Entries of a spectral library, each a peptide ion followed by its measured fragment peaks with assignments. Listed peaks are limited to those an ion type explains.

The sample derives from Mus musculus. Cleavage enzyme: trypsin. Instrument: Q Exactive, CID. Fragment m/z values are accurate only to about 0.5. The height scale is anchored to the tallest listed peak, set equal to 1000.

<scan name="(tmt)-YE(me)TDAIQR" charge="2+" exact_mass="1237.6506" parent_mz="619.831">
<m_z>286.2 365.3 393.3 470.3 487.4 488.4 536.4 637.5 703.5 704.3 734.5 752.5 753.5 823.5 824.5 846.5 847.6 908.6 936.6 937.6 1064.6 1065.7</m_z>
<i>55 31 81 42 890 201 89 33 65 39 29 1000 286 239 76 119 48 37 176 85 152 90</i>
<ann>"y2-NH3" "a1" "b1" "y4-NH3" "y4" "y4 13C" "b2" "b3" "y6" "y6 13C" "b4-H2O" "b4" "b4 13C" "b5" "b5 13C" "y7" "y7 13C" "a6" "b6" "b6 13C" "b7" "b7 13C"</ann>
</scan>
Match confidence: fairly high, 90%

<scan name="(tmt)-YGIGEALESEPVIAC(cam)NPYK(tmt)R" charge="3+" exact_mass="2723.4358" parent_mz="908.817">
<m_z>393.3 450.3 535.4 563.4 724.2 792.6 820.5 821.5 832.2 933.6 934.6 953.1 988.9 1062.6 1063.7 1066.7 1067.7 1081.5 1137.7 1138.8 1149.7 1167.0 1250.8 1251.9 1260.7 1276.0 1278.6 1279.7 1446.9 1447.9</m_z>
<i>104 163 118 160 1000 201 367 192 376 214 102 114 289 302 118 200 106 226 392 249 123 312 250 118 124 245 448 223 322 169</i>
<ann>"b1" "b2" "a3" "b3" "y10²⁺" "y4" "b6" "b6 13C" "y12²⁺" "b7" "b7 13C" "y14²⁺" "y15²⁺" "b8" "b8 13C" "y6" "y6 13C" "y17²⁺" "y7" "y7 13C" "b9" "y19²⁺" "y8" "y8 13C" "b10-H2O" "b19²⁺" "b10" "b10 13C" "y10" "y10 13C"</ann>
</scan>
Match confidence: high, 99%

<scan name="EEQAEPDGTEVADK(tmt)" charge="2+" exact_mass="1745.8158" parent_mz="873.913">
<m_z>369.1 376.4 440.2 458.3 491.4 562.4 563.4 569.3 580.8 587.2 588.4 661.5 736.0 744.9 790.5 791.6 948.6 949.6 957.5 1142.7 1143.8 1160.7 1161.7 1185.6 1289.7 1290.7 1360.8 1361.7 1371.7</m_z>
<i>100 48 61 22 32 94 13 60 78 98 20 53 26 29 47 12 71 18 17 64 22 1000 360 23 49 19 28 14 10</i>
<ann>"b3-H2O" "y1" "b4-H2O" "b4" "y2" "y3" "y3 13C" "b5-H2O" "y9²⁺" "b5" "b5 13C" "y4" "y12-H2O²⁺" "y12²⁺" "y5" "y5 13C" "y7" "y7 13C" "b9" "y9-H2O" "y9-H2O 13C" "y9" "y9 13C" "b11" "y10" "y10 13C" "y11" "y11 13C" "b13"</ann>
</scan>
Match confidence: high, 99%